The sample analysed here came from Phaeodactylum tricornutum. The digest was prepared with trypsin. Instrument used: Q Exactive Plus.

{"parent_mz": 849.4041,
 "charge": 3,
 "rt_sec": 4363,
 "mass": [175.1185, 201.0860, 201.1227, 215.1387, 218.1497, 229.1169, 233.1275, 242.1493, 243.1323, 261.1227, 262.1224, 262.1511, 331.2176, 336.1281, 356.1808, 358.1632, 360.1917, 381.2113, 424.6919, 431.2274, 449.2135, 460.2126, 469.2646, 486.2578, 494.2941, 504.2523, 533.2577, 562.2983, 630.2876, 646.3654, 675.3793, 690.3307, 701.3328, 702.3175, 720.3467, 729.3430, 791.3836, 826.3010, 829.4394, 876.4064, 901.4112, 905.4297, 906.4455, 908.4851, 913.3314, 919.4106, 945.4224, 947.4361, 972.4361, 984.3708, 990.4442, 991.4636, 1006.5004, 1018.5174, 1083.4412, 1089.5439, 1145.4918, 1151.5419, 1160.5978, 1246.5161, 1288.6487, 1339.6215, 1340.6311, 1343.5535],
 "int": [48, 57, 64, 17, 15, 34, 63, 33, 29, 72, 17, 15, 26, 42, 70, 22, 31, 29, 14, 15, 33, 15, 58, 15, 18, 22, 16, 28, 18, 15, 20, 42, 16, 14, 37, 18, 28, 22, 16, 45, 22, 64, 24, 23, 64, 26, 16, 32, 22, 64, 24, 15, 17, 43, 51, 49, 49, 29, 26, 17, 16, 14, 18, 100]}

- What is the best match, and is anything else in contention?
  SPSTLSQEDAELQAAINASLEESR
Chance of being right: 90%

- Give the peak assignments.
  y1 175.1185 | y2 262.1511 | b5 486.2578 | b7 701.3328 | y6 720.3467 | y7 791.3836 | y8 905.4297 | b9 945.4224 | y9 1018.5174 | y10 1089.5439 | b11 1145.4918 | y11 1160.5978 | y12 1288.6487

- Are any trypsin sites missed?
  No site was missed.